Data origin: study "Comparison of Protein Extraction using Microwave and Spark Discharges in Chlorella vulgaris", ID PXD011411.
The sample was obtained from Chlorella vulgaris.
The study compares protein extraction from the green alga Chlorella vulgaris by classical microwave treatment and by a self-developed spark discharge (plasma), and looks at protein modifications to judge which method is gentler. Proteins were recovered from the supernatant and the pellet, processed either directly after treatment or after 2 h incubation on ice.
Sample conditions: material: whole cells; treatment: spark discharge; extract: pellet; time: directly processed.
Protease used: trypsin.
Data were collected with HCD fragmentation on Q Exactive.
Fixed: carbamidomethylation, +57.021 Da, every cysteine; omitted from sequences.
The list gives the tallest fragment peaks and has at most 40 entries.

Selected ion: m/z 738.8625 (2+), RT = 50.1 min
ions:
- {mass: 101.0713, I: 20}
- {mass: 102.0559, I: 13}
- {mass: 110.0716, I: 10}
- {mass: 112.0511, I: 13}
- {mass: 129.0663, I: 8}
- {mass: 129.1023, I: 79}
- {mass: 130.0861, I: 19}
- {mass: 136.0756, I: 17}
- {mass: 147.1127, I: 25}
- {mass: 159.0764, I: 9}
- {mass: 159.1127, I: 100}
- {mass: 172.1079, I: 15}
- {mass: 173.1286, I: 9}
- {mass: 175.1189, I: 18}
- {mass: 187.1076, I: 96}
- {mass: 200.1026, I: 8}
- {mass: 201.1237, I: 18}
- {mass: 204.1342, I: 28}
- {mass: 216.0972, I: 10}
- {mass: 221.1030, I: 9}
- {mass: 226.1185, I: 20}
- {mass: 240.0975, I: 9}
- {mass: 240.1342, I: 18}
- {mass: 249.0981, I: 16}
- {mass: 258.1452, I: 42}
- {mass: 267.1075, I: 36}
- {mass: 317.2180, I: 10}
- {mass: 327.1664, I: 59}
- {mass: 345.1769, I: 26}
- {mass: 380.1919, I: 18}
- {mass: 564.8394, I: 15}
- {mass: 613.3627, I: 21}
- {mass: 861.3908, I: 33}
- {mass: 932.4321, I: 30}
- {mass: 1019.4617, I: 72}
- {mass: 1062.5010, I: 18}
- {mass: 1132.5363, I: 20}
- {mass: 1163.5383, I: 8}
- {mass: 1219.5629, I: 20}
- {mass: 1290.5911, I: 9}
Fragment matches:
159.1127: a2
187.1076: b2
129.1023: y1-H2O
1019.4617: y10
327.1664: b4-H2O
258.1452: b3
861.3908: y8
932.4321: y9
204.1342: y2
345.1769: b4
147.1127: y1
101.0713: int AG-CO
130.0861: y1-NH3
240.1342: b3-H2O
201.1237: int SI
102.0559: E immonium
317.2180: y3
216.0972: int SAG
173.1286: int SI-CO
159.0764: int AS
129.0663: int AG
Possible identities:
- SVASISAGNDEEIGK (confident)
Modified residues: none
Chemical formula: C60H101N17O26
Monoisotopic mass: 1475.7104 Da
Intensity explained: 71%
Bond coverage: 9 of 14
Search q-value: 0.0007
Protein: Uncharacterized protein (D9Q98_004118, A0A9D4TRC5)
Taxon: Chlorella vulgaris
Residues whose order the peaks leave open: S1-V2, G8-E12